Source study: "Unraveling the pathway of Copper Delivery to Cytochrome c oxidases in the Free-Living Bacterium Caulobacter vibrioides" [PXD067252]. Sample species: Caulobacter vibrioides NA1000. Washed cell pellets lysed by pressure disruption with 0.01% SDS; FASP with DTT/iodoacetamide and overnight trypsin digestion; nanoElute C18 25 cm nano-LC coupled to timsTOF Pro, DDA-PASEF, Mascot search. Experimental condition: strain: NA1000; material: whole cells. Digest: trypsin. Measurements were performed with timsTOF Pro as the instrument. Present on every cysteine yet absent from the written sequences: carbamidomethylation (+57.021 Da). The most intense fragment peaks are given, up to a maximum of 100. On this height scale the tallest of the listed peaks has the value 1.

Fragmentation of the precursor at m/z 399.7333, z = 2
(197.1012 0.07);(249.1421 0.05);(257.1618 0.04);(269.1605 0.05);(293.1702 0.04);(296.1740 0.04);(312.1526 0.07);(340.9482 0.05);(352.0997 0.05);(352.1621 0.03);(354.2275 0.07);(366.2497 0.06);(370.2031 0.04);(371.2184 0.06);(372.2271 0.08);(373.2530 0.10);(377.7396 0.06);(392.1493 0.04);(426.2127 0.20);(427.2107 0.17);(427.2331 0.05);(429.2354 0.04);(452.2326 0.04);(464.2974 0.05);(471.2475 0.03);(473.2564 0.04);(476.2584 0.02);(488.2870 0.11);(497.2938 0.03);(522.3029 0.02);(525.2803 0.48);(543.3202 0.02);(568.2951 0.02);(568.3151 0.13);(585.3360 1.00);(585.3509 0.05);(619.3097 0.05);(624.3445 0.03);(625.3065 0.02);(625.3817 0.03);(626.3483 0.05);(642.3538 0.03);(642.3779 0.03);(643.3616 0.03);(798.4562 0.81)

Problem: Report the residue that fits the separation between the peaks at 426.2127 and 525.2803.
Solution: The peaks are 99.0676 apart, matching valine (V) with residue mass 99.0684.

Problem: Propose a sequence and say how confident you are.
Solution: GRPDVVR
Match confidence: very strong
Also possible: n/a

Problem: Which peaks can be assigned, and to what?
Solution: [(373.25, "y3 +VVR"), (488.29, "y4 +D"), (585.34, "y5 +P"), (293.17, "y5++"), (371.22, "y6++ +R"), (426.21, "b4"), (525.28, "b5 +V"), (624.34, "b6 +V"), (257.16, "y2-NH3"), (471.25, "y4-NH3"), (568.32, "y5-NH3"), (197.10, "b2-NH3"), (798.46, "prec"), (312.15, "int. PDV")]

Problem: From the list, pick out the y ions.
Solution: y3, y4, y5 and y6.

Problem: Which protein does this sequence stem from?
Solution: tRNA-dihydrouridine synthase (CCNA_01813, A0A0H3CAD3), residues 54 to 60.

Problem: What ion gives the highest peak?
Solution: The ion y5 accounts for m/z 585.3360: the last 5 residues (PDVVR), charge 1+.